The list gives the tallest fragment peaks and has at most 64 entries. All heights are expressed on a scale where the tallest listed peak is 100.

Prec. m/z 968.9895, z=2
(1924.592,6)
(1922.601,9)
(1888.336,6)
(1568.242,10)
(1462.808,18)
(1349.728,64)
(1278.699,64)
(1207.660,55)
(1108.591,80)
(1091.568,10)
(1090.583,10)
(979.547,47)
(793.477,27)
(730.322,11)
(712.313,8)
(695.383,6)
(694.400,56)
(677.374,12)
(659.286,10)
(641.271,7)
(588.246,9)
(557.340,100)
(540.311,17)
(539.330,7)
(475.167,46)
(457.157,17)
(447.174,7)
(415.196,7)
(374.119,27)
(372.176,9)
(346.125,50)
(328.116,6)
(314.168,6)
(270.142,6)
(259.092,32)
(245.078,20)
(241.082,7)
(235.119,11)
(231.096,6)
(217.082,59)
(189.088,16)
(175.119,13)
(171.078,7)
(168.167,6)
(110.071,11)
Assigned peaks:
ion	m/z
y_1 +R	175.119
y_5	557.340
y_6 +H	694.400
y_7 +V	793.477
y_8 +W	979.547
y_9 +E	1108.591
y_10 +V	1207.660
y_11 +A	1278.699
y_12 +A	1349.728
y_13 +L	1462.808
b_2 +TD	217.082
b_3 +E	346.125
b_4 +E	475.167
b_5 +L	588.246
b_6 +A	659.286
b_7 +A	730.322
y_5-H2O	539.330
y_5-NH3	540.311
y_6-NH3	677.374
y_9-H2O	1090.583
y_9-NH3	1091.568
b_3-H2O	328.116
b_4-H2O	457.157
b_6-H2O	641.271
b_7-H2O	712.313
a_2	189.088
a_4	447.174
int EE-CO	231.096
int HP	235.119
int EE-H2O	241.082
int DE	245.078
int EE	259.092
int EEL	372.176
int DEE	374.119
int VEW	415.196
imm. H	110.071
Peptide matches:
  TDEELAAVEWVHPTAIR - 99%
PTMs: none
Calculated mass: 1935.9690 Da
Error: -2.4 ppm
Bonds covered: 12 of 16
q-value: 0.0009
Order not fixed by the main ion series: T1-D2, P13-I16

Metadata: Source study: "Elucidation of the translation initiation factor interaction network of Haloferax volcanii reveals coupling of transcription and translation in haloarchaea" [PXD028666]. The biological source of the sample is Haloferax volcanii. Sample conditions: material: cytoplasmic extract, nickel affinity eluate; extract: His6-tag co-affinity isolation, tryptic digest. Cleavage enzyme: trypsin. Instrument and fragmentation method: LTQ Orbitrap Velos, HCD.